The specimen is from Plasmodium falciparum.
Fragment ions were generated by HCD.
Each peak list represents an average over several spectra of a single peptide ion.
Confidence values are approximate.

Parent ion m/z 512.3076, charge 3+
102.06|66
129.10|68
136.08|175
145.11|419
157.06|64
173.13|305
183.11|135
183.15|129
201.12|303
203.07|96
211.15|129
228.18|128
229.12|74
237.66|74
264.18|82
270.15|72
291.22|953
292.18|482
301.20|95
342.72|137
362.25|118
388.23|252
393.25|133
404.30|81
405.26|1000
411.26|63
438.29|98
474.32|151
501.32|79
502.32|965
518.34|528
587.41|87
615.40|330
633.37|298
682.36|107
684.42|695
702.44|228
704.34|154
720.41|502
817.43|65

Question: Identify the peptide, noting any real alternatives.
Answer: [iTRAQ4plex]-FPIISISDLNK[iTRAQ4plex], very strong

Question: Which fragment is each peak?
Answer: 145.11 = cleaved tag, 173.13 = internal IS-CO, 183.11 = internal IS-H2O, 183.15 = internal PI-CO, 201.12 = internal IS, 203.07 = internal SD, 211.15 = internal PI, 229.12 = internal DL, 264.18 = a1, 291.22 = y1, 292.18 = b1, 388.23 = y2-NH3, 405.26 = y2, 411.26 = internal PIIS, 474.32 = a3, 501.32 = y3-NH3, 502.32 = b3, 518.34 = y3, 587.41 = a4, 615.40 = b4, 633.37 = y4, 684.42 = b5-H2O, 702.44 = b5, 720.41 = y5

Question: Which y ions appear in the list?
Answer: y1, y2, y3, y4 and y5.